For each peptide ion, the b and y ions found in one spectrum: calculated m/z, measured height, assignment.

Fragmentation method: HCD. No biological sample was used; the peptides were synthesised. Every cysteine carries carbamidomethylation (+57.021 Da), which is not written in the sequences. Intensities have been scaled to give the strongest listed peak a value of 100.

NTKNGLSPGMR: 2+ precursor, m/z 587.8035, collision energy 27
175.1190 9 y1
216.0979 15 b2
344.1928 8 b3
458.2358 13 b4
460.2337 23 y4
480.2582 68 y9 2+
530.7820 30 y10 2+
547.2657 27 y5
628.3413 5 b6
660.3497 6 y6
715.3734 6 b7
717.3712 42 y7
831.4141 100 y8
959.5091 15 y9

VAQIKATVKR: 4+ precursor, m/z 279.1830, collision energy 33
175.1190 59 y1
252.1686 3 y4 2+
287.6872 4 y5 2+
303.2139 32 y2
351.7347 12 y6 2+
402.2823 20 y3
503.3300 41 y4
574.3671 100 y5
702.4621 37 y6

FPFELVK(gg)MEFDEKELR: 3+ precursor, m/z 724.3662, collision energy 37
175.1190 38 y1
245.1284 63 b2
288.2030 55 y2
337.6952 7 y5 2+
392.1969 8 b3
395.2087 8 y6 2+
417.2456 23 y3
468.7429 8 y7 2+
521.2394 23 b4
545.3406 33 y4
598.7844 7 y9 2+
634.3235 12 b5
674.3832 63 y5
691.8443 8 b10 2+
719.8534 30 y10 2+
733.3920 14 b6
769.3876 24 y11 2+
789.4101 51 y6
825.9296 15 y12 2+
890.4509 7 y13 2+
936.4785 80 y7
963.9851 10 y14 2+
1065.5211 72 y8
1196.5616 100 y9
1438.6995 37 y10
1537.7679 10 y11

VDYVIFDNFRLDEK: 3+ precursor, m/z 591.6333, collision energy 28
147.1128 5 y1
215.1026 31 b2
276.1554 24 y2
378.1660 34 b3
391.1823 1 y3
461.2431 5 y7 2+
477.2344 6 b4
504.2664 2 y4
518.7565 6 y8 2+
592.2908 43 y9 2+
648.8328 100 y10 2+
660.3675 2 y5
698.3670 46 y11 2+
779.8986 66 y12 2+
807.4359 2 y6
837.4121 41 y13 2+
921.4789 6 y7
1036.5059 9 y8
1183.5742 15 y9
1296.6583 6 y10

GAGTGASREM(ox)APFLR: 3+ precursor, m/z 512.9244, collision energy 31
129.0659 23 b2
175.1190 7 y1
186.0873 7 b3
266.6657 4 y4 2+
287.1350 6 b4
435.2714 2 y3
518.2739 2 y8 2+
532.3242 13 y4
561.7899 17 y9 2+
597.3084 19 y10 2+
603.3613 4 y5
625.8192 100 y11 2+
676.3430 17 y12 2+
704.8537 67 y13 2+